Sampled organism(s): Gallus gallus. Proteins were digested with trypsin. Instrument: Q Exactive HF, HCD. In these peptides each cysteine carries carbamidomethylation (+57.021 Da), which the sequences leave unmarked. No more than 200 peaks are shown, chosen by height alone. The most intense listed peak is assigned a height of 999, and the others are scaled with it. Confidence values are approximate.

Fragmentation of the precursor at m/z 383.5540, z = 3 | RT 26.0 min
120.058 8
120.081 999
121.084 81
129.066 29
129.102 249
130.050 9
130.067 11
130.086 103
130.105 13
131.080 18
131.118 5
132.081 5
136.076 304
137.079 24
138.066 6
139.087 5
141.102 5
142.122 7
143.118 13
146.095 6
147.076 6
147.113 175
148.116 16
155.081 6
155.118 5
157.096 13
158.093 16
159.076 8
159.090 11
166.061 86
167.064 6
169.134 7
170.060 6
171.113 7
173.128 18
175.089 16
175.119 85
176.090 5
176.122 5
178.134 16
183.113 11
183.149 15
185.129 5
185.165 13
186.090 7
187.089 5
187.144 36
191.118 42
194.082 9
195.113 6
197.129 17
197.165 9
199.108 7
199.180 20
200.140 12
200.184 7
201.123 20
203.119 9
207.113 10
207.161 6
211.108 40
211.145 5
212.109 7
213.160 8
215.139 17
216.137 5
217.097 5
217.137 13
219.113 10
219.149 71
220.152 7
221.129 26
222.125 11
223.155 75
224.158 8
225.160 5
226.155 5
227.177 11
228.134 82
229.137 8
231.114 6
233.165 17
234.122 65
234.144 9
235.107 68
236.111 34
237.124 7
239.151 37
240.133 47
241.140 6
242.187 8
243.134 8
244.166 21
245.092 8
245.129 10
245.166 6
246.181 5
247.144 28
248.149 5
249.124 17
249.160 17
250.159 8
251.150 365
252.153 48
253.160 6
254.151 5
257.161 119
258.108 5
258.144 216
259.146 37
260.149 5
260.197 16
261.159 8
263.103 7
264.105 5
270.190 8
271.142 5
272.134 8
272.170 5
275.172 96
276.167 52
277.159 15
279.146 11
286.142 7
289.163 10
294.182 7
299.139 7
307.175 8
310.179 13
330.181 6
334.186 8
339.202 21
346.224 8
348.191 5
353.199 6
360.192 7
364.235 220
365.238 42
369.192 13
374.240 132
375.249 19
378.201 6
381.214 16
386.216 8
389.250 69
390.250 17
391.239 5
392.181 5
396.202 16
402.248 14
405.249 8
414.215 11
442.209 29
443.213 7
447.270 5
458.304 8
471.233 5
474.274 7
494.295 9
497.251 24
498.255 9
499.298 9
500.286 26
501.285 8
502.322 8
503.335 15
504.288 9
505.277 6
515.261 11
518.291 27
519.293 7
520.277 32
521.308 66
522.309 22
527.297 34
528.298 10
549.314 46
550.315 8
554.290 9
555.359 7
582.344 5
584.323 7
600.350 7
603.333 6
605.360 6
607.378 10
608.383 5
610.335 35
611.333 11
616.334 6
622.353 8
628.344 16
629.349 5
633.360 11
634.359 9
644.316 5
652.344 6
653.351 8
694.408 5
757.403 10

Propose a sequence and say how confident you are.
IHIYTFVQK
Estimated confidence: 0.99

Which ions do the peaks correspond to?
147.113 -> y(1) +K | 275.172 -> y(2) +Q | 374.240 -> y(3) +V | 521.308 -> y(4) +F | 261.159 -> y(4) 2+ | 622.353 -> y(5) +T | 251.150 -> b(2) +IH | 364.235 -> b(3) +I | 527.297 -> b(4) +Y | 628.344 -> b(5) +T | 129.102 -> y(1)-H2O | 130.086 -> y(1)-NH3 | 257.161 -> y(2)-H2O | 258.144 -> y(2)-NH3 | 346.224 -> b(3)-H2O | 610.335 -> b(5)-H2O | 757.403 -> b(6)-H2O | 223.155 -> a(2) | 600.350 -> a(5) | 200.140 -> internal-VQ-CO | 219.149 -> internal-FV-CO | 221.129 -> internal-TF-CO | 228.134 -> internal-VQ | 231.114 -> internal-TF-H2O | 247.144 -> internal-FV | 249.124 -> internal-TF | 330.181 -> internal-TFV-H2O | 348.191 -> internal-TFV | 360.192 -> internal-IYT-H2O | 378.201 -> internal-IYT | 414.215 -> internal-HIY | 515.261 -> internal-HIYT | 120.081 -> immonium F | 136.076 -> immonium Y | 121.084 -> immonium F isotope | 137.079 -> immonium Y isotope | 148.116 -> y(1) isotope | 220.152 -> internal-FV-CO isotope | 224.158 -> a(2) isotope | 229.137 -> internal-VQ isotope | 248.149 -> internal-FV isotope | 252.153 -> b(2) isotope | 259.146 -> y(2)-NH3 isotope | 260.149 -> y(2)-NH3 2nd isotope | 365.238 -> b(3) isotope | 522.309 -> y(4) isotope | 528.298 -> b(4) isotope | 611.333 -> b(5)-H2O isotope | 629.349 -> b(5) isotope